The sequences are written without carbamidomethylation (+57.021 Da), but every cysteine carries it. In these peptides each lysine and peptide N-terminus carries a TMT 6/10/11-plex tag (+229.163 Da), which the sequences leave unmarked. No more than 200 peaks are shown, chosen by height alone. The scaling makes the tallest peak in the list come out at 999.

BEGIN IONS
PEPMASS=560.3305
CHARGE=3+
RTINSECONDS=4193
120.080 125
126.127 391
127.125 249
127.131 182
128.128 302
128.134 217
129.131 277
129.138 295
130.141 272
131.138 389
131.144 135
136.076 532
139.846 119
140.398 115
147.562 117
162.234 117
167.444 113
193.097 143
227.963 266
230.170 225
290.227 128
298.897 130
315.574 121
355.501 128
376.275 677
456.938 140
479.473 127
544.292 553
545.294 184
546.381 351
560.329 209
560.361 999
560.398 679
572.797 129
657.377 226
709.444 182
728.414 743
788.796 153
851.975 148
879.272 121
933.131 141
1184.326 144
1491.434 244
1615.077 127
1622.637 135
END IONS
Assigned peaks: 376.275 = y1, 546.381 = y3, 709.444 = y4, 544.292 = b3, 657.377 = b4, 728.414 = b5, 560.329 = prec+++, 136.076 = imm Y, 230.170 = cleaved tag, 126.127 = reporter, 127.125 = reporter, 127.131 = reporter, 128.128 = reporter, 128.134 = reporter, 129.131 = reporter, 129.138 = reporter, 130.141 = reporter, 131.138 = reporter, 131.144 = reporter, 545.294 = b3 isotope
Potential peptides:
1. GEQLAIEYGIK: 0.99
Monoisotopic mass: 1677.9707 Da
Matched intensity: 57%
Cleavages seen: 6 of 10
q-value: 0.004
Observed mass: 1677.970 Da

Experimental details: Sample species: Drosophila melanogaster. enzyme=trypsin. Peptides were fragmented with HCD and the spectra were recorded on Orbitrap Fusion.